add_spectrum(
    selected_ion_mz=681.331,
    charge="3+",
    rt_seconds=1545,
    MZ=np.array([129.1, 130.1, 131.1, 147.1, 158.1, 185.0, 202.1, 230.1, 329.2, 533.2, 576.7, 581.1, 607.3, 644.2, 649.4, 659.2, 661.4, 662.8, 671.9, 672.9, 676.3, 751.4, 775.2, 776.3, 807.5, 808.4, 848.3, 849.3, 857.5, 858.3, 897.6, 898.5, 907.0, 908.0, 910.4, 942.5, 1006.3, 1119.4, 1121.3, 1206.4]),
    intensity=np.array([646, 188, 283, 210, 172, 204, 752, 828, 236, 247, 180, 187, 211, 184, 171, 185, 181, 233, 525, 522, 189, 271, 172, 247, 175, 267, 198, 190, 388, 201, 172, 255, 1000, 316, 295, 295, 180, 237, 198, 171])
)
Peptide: (+57.02)-TAVVIGHTAEGC(+57.02)QQGNTNK (0.70)
Assigned peaks: {"y1-H2O": 129.1, "a1 or y2^2": 131.1, "y1": 147.1, "a2": 202.1, "b2": 230.1, "b3": 329.2, "y5": 533.2, "y6-NH3": 644.2, "y14^2": 751.4, "y16^2": 857.5, "y17^2": 907.0, "y18^2": 942.5, "y9": 1006.3, "y11": 1206.4}

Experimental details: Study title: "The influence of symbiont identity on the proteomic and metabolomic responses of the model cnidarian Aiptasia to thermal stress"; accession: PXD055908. Sample species: Exaiptasia diaphana. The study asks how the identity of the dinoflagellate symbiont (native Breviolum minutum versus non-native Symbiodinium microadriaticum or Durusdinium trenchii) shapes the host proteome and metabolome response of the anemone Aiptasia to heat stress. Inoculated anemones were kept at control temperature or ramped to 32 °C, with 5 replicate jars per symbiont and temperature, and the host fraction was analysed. The sample: material: host tissue fraction (symbionts removed). The digesting enzyme was trypsin. The mass spectrometer used was Orbitrap Fusion Lumos, with HCD as the fragmentation method. The fragment scans are low resolution (about ±0.5 m/z).